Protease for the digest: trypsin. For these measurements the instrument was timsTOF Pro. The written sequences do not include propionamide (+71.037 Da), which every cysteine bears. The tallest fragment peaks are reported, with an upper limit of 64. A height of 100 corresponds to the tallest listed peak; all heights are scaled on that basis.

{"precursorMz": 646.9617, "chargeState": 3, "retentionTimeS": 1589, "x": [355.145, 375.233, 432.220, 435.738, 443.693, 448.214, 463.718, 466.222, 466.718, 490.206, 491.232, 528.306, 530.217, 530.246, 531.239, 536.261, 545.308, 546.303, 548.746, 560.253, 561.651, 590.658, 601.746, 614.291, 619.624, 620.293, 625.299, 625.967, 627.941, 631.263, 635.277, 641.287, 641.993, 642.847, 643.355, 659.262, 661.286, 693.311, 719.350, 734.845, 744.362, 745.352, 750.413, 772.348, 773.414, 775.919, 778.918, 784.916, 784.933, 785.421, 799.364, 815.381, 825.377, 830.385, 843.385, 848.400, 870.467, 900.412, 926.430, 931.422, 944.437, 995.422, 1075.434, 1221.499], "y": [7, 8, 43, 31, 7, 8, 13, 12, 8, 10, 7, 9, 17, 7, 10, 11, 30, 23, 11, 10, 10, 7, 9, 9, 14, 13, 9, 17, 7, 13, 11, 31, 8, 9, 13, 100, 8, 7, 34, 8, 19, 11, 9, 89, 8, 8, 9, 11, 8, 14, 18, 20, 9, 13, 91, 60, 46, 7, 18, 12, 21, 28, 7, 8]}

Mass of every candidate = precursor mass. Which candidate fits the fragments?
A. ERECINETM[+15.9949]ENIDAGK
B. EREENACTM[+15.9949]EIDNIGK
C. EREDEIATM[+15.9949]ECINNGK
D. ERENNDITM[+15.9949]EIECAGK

Option C: EREDEIATM[+15.9949]ECINNGK. How many b and y ions does each candidate match? 0 for A, 1 for B, 11 for C and 0 for D.

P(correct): 99%
Assignments:
432.220	y(4)
463.718	b(8)-H2O^2+
530.217	b(4)
545.308	y(5)
548.746	y(9)^2+
601.746	b(10)-H2O^2+
641.287	prec-NH3^3+
659.262	b(5)
719.350	y(6)
772.348	b(6)
825.377	b(7)-H2O
830.385	y(7)-H2O
843.385	b(7)
848.400	y(7)
926.430	b(8)-H2O
944.437	b(8)
995.422	y(8)